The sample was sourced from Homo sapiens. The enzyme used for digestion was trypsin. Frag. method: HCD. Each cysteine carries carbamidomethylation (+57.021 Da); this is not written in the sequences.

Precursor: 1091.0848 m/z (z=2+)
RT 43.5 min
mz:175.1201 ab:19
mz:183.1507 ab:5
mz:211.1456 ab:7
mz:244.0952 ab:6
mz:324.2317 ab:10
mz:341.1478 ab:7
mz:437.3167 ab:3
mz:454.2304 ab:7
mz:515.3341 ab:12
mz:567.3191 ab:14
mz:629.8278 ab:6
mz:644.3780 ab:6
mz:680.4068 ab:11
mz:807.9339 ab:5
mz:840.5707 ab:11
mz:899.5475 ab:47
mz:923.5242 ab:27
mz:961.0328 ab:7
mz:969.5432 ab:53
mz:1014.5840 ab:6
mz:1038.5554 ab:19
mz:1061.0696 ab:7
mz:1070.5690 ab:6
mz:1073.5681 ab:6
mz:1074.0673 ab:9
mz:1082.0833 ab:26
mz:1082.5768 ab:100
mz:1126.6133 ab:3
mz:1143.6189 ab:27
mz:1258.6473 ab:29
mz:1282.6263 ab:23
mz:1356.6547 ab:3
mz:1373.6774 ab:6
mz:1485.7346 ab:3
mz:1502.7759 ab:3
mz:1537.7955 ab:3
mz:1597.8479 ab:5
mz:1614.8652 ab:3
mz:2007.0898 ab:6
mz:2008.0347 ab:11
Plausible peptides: {"NEPLIIKDDEDVRENIIR": "99%"}
Modified residues: none
Intensity explained: 88%
Bonds covered: 13 of 17
Matched peaks: 175.1201 [y1], 515.3341 [y4], 644.3780 [y5], 899.5475 [y7], 1014.5840 [y8], 1143.6189 [y9], 1258.6473 [y10], 629.8278 [y10(2+)], 1373.6774 [y11], 1614.8652 [y13], 807.9339 [y13(2+)], 969.5432 [y16(2+)], 244.0952 [b2], 341.1478 [b3], 454.2304 [b4], 567.3191 [b5], 680.4068 [b6], 923.5242 [b8], 1038.5554 [b9], 1282.6263 [b11], 1537.7955 [b13], 1356.6547 [y11-NH3], 961.0328 [y16-NH3(2+)], 1082.0833 [prec-H2O(2+)], 1082.5768 [prec-NH3(2+)], 183.1507 [int. PL-CO], 211.1456 [int. PL], 324.2317 [int. PLI], 437.3167 [int. PLII]